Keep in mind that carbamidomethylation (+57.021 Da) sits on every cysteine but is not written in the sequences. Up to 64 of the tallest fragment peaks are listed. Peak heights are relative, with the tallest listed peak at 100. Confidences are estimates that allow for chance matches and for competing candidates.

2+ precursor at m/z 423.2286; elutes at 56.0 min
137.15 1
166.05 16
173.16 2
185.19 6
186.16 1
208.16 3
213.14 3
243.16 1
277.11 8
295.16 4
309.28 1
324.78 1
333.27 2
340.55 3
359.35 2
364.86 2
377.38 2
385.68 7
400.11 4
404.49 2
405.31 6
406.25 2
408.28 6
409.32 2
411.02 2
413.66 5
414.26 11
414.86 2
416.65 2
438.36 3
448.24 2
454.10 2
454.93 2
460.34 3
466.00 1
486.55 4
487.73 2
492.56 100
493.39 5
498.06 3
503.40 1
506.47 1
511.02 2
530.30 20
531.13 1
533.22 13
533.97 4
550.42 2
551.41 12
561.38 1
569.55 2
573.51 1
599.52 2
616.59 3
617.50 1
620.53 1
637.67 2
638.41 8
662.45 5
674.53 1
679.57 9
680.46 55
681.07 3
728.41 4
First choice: AK(+8)ETLEF
Probability correct: 0.95
Modified residues: a heavy SILAC label on K2
Error: +0.5 ppm
Explained intensity: 34%
Cleavages seen: 4 of 6
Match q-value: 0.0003
Measured neutral mass: 844.443 Da
Order not shown by the fragments: A1-K2, E3-T4
Peak identities: y1 = 166.05, b2 = 208.16, y2-H2O = 277.11, y2 = 295.16, y3 = 408.28, y3 M+1 = 409.32, parent-H2O 2+ = 414.26, b4 = 438.36, b5 = 551.41, y5 = 638.41, b6-H2O = 662.45, b6 = 680.46

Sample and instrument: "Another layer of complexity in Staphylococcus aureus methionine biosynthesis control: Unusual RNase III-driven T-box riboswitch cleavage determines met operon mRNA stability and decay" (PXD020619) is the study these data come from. The biological material was derived from Staphylococcus aureus subsp. aureus str. Newman. Digestion enzyme: trypsin. Fragmentation mode: CID. The fragment scans are low resolution (about ±0.5 m/z).